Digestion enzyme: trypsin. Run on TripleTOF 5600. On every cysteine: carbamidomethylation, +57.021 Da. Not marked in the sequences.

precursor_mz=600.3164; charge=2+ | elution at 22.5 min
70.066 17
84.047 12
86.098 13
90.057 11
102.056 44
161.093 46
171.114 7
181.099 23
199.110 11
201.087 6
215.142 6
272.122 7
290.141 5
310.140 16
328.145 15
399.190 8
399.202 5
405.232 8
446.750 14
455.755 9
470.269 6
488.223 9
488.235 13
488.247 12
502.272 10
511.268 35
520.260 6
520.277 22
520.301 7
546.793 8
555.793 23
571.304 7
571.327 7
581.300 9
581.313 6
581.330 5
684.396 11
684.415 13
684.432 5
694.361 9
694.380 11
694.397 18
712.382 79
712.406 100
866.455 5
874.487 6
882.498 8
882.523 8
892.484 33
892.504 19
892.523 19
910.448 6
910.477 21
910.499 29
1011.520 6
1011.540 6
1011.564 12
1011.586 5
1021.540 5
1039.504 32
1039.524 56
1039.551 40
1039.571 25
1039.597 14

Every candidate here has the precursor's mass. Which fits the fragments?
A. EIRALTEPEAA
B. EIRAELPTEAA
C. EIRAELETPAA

B fits best.

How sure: very high, 99%
Assignments: 161.093 is y2 | 488.235 is y5 | 470.269 is b4 | 712.406 is b6 | 405.232 is b7²⁺ | 910.499 is b8 | 455.755 is b8²⁺ | 1039.551 is b9 | 520.277 is b9²⁺ | 555.793 is b10²⁺ | 272.122 is y3-H2O | 581.300 is b5-H2O | 694.380 is b6-H2O | 892.484 is b8-H2O | 446.750 is b8-H2O²⁺ | 1021.540 is b9-H2O | 511.268 is b9-H2O²⁺ | 546.793 is b10-H2O²⁺ | 102.056 is a1 | 215.142 is a2 | 171.114 is int(PT-CO) | 181.099 is int(PT-H2O) | 199.110 is int(PT) | 201.087 is int(AE) | 399.190 is int(PTEA) | 70.066 is Imm-P | 86.098 is Imm-L/I